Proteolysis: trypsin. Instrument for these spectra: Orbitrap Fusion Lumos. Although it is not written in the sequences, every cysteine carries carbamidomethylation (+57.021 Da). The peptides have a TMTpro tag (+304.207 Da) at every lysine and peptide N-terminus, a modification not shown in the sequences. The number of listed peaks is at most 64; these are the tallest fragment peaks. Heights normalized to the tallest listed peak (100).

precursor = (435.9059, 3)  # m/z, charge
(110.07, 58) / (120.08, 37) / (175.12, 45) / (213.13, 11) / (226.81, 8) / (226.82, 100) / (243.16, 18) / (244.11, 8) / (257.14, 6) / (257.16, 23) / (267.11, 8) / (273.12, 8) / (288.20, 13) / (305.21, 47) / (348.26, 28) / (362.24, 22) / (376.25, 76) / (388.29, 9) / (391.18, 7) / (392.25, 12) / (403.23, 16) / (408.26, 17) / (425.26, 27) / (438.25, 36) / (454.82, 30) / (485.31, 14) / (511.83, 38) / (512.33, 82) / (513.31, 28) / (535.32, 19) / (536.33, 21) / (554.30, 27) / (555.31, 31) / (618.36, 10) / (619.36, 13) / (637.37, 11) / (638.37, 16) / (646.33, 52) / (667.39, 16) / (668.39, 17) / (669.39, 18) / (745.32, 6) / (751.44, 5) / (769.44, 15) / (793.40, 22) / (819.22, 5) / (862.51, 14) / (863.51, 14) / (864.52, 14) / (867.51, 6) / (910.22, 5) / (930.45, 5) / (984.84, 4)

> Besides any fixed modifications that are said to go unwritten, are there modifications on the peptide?
Modifications to report: none.

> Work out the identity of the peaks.
Imm-H at 110.07, Imm-F at 120.08, y1 at 175.12, b2++ at 257.16, y2-NH3 at 273.12, cleaved tag at 305.21, a1 at 348.26, b1 at 376.25, internal FGW at 391.18, y3 at 403.23, a2 at 485.31, b2 at 513.31, y5 at 646.33, y6 at 793.40, y7 at 930.45

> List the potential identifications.
AHFGWIDR
Reliability: 98%

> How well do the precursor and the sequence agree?
Taking 435.9056 as the calculated m/z, the error equals +0.6 ppm.

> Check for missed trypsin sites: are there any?
No missed cleavages.